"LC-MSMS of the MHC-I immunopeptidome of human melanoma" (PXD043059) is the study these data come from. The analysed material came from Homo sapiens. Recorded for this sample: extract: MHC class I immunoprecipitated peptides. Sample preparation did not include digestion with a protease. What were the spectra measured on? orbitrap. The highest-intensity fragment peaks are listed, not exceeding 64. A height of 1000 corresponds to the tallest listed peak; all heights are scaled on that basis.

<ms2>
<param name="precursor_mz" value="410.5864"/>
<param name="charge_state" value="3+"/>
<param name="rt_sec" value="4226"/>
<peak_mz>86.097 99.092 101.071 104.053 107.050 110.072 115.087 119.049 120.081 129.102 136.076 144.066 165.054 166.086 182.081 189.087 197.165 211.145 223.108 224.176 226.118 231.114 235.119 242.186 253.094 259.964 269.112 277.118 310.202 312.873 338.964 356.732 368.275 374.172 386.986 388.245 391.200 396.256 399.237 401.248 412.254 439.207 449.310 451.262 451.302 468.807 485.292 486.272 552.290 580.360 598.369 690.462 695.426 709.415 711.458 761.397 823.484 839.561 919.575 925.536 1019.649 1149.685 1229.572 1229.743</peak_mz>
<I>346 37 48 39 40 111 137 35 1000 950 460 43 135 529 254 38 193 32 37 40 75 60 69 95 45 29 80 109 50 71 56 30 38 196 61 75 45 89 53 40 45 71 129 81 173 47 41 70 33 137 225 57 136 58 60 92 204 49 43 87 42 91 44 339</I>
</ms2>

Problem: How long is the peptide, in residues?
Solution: Its length is 10 residues.

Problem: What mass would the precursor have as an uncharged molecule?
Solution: The expression (m/z − 1.00728) × 3 evaluates to 1228.737 Da.

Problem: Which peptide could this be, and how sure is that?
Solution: KLPKMKLPQF
Confidence: 99%

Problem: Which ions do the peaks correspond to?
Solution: y1 at 166.086, y3 at 391.200, b2 at 242.186, b5 at 598.369, b7 at 839.561, b8++ at 468.807, y2-NH3 at 277.118, y3-NH3 at 374.172, y8-NH3++ at 486.272, b2-H2O at 224.176, b5-H2O at 580.360, b8-NH3 at 919.575, precursor at 1229.743, int(PKMK) at 485.292, int(PKMKLP) at 695.426, imm. L/I at 86.097, imm. Q at 101.071, imm. M at 104.053, imm. F at 120.081

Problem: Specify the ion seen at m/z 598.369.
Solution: The identity of the m/z 598.369 peak is b5: the first 5 residues (KLPKM), charge 1+.

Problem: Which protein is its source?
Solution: Neuroblast differentiation-associated protein AHNAK (AHNAK, Q09666), residues 5402 to 5411.